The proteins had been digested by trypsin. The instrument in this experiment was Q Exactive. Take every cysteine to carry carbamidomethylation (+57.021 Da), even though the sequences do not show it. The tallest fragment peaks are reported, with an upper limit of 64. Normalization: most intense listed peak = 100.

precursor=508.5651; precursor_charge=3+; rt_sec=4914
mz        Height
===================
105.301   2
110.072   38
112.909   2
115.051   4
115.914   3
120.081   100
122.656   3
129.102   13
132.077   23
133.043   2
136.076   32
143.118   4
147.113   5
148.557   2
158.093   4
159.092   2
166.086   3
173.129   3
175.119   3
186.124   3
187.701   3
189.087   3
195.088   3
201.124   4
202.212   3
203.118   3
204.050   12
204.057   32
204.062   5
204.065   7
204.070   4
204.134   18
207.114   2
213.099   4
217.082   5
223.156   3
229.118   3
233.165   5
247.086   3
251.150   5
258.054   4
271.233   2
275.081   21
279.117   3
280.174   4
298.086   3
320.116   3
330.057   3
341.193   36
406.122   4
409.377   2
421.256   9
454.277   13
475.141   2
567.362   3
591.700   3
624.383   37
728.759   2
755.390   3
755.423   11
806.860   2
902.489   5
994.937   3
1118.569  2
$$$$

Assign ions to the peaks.
147.113	y1 +K
204.134	y2 +G
341.193	y3 +H
454.277	y4 +I
567.362	y5 +L
624.383	y6 +G
755.423	y7 +M
902.489	y8 +F
1118.569	y10 +SE
275.081	b2 +NC
406.122	b3 +M
129.102	y1-H2O
186.124	y2-H2O
258.054	b2-NH3
475.141	b4-H2O
247.086	a2
189.087	int. SE-CO
195.088	int. HG
217.082	int. SE
223.156	int. IH-CO
251.150	int. IH
279.117	int. FM
421.256	int. GLIH
110.072	immonium H
120.081	immonium F
133.043	immonium C(cam)

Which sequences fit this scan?
NCMSEFMGLIHGK
Probability: 0.99
Close rivals: nothing close

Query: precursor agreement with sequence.
The error is +0.3 ppm relative to the theoretical m/z of 508.5650.

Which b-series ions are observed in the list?
b2 and b3.

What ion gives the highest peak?
The ion at m/z 120.081 is immonium F, corresponding to the immonium ion of phenylalanine.

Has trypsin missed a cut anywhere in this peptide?
No missed sites.